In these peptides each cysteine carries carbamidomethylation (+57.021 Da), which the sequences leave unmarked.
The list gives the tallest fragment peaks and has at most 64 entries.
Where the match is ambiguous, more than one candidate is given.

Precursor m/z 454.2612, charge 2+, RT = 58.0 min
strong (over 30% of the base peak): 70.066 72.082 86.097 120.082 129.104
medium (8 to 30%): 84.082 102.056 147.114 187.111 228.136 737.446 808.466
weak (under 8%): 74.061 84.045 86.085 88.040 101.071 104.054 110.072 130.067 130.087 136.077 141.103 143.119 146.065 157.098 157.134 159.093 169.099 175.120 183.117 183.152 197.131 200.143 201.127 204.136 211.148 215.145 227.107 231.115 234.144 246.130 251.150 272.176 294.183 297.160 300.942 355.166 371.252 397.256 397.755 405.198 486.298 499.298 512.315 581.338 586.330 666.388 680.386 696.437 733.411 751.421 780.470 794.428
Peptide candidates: not identified

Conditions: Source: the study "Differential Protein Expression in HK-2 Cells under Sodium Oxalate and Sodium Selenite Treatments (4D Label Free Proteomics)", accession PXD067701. Organism(s): Homo sapiens. The sample: strain: HK-2; material: cells. The sample was digested using trypsin. Spectra were recorded on Q Exactive using HCD fragmentation.